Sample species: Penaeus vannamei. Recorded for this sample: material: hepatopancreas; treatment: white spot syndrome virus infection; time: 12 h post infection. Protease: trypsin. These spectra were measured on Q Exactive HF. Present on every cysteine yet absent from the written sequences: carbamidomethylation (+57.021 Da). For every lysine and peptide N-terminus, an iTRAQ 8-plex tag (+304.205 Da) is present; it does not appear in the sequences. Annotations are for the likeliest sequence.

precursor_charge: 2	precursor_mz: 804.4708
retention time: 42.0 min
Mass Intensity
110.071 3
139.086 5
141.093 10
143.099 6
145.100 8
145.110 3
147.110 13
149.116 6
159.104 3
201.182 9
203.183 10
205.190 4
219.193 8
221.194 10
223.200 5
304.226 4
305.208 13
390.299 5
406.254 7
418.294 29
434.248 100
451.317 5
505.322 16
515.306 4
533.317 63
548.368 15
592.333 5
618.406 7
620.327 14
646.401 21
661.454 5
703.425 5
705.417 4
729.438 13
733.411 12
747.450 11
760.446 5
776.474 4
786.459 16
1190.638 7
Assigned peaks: a1 390.299 | b1 418.294 | y1 451.317 | y2 548.368 | y3 661.454 | y4 776.474 | y8 1190.638
Hits: {"LPEMGDLPK": "high"}
Calculated monoisotopic mass: 1606.9214 Da
Precursor mass error: +3.5 ppm
Backbone bonds with an ion: 5 of 8
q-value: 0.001
Order not fixed by the main ion series: P2-G5